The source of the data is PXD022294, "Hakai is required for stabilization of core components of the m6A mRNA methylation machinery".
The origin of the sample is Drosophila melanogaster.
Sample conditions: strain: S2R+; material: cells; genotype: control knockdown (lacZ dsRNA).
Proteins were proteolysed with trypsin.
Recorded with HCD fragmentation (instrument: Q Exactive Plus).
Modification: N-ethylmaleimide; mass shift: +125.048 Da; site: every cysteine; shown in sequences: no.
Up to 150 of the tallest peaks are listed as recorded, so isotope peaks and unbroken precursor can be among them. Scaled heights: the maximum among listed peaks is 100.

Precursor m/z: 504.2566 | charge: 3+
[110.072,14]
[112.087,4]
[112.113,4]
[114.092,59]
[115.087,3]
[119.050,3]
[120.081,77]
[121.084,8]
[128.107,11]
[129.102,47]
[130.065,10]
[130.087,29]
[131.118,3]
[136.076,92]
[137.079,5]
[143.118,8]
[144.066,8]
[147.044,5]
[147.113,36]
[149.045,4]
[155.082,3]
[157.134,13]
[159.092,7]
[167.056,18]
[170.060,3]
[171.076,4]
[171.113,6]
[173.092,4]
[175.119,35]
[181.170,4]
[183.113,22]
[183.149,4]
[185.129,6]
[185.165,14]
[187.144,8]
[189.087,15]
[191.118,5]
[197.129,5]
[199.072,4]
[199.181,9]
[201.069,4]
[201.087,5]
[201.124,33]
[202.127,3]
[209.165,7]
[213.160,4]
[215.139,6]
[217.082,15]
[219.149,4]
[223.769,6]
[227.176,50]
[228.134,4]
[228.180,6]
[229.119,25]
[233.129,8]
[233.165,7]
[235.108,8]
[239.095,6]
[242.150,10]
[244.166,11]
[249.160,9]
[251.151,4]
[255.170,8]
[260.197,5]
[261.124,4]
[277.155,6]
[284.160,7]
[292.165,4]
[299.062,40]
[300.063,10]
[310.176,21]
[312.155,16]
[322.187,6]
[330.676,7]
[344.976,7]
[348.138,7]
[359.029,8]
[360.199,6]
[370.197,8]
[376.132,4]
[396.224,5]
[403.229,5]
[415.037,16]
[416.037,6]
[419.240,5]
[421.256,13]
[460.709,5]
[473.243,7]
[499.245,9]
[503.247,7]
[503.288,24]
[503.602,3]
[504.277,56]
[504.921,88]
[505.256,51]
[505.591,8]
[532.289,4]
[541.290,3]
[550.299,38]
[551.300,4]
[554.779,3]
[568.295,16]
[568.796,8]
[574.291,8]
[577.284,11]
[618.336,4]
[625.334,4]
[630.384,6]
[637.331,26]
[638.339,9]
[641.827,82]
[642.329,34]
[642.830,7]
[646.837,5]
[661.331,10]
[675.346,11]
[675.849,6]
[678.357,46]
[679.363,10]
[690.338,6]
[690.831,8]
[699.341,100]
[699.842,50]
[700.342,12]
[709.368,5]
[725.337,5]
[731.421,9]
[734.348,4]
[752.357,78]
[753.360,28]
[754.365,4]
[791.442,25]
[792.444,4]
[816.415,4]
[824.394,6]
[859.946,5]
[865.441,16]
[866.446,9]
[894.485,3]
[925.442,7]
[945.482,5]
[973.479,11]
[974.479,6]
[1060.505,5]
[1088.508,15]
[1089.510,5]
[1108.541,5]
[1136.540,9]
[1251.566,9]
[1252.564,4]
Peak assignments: y(1) +K (147.113) | y(2) +Y (310.176) | y(3) +Y (473.243) | y(4) +T (574.291) | y(6) +LE (816.415) | y(8)++ +YR (568.295) | y(9)++ +F (641.827) | y(10)++ +D (699.341) | b(2) +LD (229.119) | y(1)-H2O (129.102) | y(1)-NH3 (130.087) | y(2)-H2O (292.165) | y(10)-H2O++ (690.338) | y(10)-NH3++ (690.831) | a(2) (201.124) | imm. R-NH3 (112.087) | imm. F (120.081) | imm. Y (136.076) | imm. F isotope (121.084) | imm. Y isotope (137.079) | a(2) isotope (202.127) | y(8)++ isotope (568.796) | y(9)++ isotope (642.329) | y(9)++ 2nd isotope (642.830) | y(10)++ isotope (699.842) | y(10)++ 2nd isotope (700.342)
Peptide candidates:
- LDFYRLETYYK: 99%
Mods: none
Theoretical neutral mass: 1509.7504 Da
Mass error: -1.6 ppm
Bonds covered: 8 of 10
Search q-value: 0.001
Source protein: Sterol regulatory element-binding protein cleavage-activating protein (SCAP, A1Z6J2)
Organism: Drosophila melanogaster